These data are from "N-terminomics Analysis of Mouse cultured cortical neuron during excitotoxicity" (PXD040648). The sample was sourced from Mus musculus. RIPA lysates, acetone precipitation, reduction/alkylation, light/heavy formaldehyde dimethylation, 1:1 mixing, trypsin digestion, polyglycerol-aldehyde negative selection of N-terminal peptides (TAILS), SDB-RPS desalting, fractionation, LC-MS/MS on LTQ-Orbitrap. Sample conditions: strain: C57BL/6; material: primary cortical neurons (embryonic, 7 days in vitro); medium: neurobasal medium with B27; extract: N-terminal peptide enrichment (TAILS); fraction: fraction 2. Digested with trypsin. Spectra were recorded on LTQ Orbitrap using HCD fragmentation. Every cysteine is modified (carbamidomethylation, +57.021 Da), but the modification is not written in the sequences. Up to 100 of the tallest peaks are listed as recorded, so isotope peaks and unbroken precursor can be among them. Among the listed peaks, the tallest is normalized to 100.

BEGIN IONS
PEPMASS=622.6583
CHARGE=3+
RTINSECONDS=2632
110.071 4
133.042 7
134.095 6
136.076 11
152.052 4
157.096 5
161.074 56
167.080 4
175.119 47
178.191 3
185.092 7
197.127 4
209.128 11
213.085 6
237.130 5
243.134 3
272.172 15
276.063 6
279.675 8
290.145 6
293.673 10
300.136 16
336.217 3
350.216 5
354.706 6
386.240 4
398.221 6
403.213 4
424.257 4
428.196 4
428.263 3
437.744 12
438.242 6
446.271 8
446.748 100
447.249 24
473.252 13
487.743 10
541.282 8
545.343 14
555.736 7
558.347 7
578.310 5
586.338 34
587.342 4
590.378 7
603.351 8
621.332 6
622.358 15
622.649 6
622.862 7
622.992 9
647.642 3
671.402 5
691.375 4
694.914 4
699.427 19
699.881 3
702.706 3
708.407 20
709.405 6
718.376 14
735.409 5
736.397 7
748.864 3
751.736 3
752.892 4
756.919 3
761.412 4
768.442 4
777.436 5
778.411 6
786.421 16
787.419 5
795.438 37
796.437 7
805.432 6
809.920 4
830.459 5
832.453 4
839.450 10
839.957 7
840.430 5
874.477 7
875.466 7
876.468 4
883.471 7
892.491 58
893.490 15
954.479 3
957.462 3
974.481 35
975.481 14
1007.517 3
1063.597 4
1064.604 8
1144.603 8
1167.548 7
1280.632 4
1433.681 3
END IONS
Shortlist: {"[Dimethyl]-CK[Dimethyl]QLICDPSYVK[Dimethyl]DR": "90%"}
Modifications: dimethylation on the N-terminus, dimethylation on K2 and dimethylation on K12; Chemical formula: C81H136N22O24S2; Matched intensity: 70%; Cleavages seen: 12 of 13; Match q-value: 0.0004; Protein match: Rab GDP dissociation inhibitor beta (Gdi2, Q61598); Observed mass: 1864.953 Da; Order taken from the database: K2-Q3
Assigned peaks:
y1+ +R 175.119
y2+ +D 290.145
y3+ +K[Dimethyl] 446.271
y4+ +V 545.343
y5+ +Y 708.407
y5++ 354.706
y6+ +S 795.438
y6++ 398.221
y7+ +P 892.491
y7++ 446.748
y8+ +D 1007.517
y9+ +C 1167.548
y10+ +I 1280.632
y13++ +K[Dimethyl]QL 839.450
b3+ +[Dimethyl]-CK[Dimethyl]Q 473.252
b3++ 237.130
b4+ +L 586.338
b4++ 293.673
b5+ +I 699.427
b5++ 350.216
b7+ +CD 974.481
b7++ 487.743
y3-H2O+ 428.263
y5-NH3+ 691.375
y6-NH3+ 778.411
y7-H2O+ 874.477
y7-NH3+ 875.466
y7-H2O++ 437.744
b7-NH3+ 957.462
a1+ 161.074
a4+ 558.347
int. PS-CO 157.096
int. PS-H2O 167.080
int. PS 185.092
int. DP 213.085
int. CD 276.063
int. PSYVK[Dimethyl] 603.351
int. PSYVK[Dimethyl]D 718.376
Imm-C(cam) 133.042
Imm-Y 136.076
y7-H2O++ 13C 438.242
y7++ 13C 447.249
b4+ 13C 587.342
y5+ 13C 709.405
y6+ 13C 796.437
y13++ 13C 839.957
y7-NH3+ 13C 876.468
y7+ 13C 893.490
b7+ 13C 975.481